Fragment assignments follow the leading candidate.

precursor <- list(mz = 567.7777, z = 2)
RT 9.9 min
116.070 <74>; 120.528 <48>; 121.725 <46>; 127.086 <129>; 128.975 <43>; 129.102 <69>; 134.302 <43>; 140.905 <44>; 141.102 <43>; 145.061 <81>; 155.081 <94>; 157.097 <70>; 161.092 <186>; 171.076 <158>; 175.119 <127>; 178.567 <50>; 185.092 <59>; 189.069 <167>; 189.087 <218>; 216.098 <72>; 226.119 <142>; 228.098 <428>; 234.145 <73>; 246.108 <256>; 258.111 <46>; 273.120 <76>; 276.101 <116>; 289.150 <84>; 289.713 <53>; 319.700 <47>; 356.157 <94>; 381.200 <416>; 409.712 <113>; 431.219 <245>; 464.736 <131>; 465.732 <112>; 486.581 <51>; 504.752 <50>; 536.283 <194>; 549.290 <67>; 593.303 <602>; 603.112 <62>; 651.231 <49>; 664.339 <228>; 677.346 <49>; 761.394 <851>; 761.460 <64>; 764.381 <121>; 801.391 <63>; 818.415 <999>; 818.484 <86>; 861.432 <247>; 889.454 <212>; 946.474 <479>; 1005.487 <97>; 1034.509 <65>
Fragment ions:
- y1 +R, 175.119
- y4 +PYT, 536.283
- y5 +G, 593.303
- y6 +A, 664.339
- y7 +P, 761.394
- y7²⁺, 381.200
- y8 +G, 818.415
- y8²⁺, 409.712
- y9 +A, 889.454
- y10 +G, 946.474
- b2 +TS, 189.087
- b3 +G, 246.108
- y8-NH3, 801.391
- y10-H2O²⁺, 464.736
- b2-H2O, 171.076
- b3-H2O, 228.098
- b5-H2O, 356.157
- a2, 161.092
- internal GP-CO, 127.086
- internal SG, 145.061
- internal GP, 155.081
- internal SGA, 216.098
- internal AGP, 226.119
- internal SGAG, 273.120
Proposed sequence: TSGAGPAGPYTR [0.99]
Modified residues: none
Chemical formula: C48H75N15O17
Calculated mass: 1133.5465 Da
Precursor mass error: -5.0 ppm
Explained intensity: 71%
Bonds covered: 8 of 11
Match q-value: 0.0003
Observed mass: 1133.541 Da
Stretches of unproven order: T1-S2, P9-T11

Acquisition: Cleavage enzyme: trypsin. MS instrument: Q Exactive.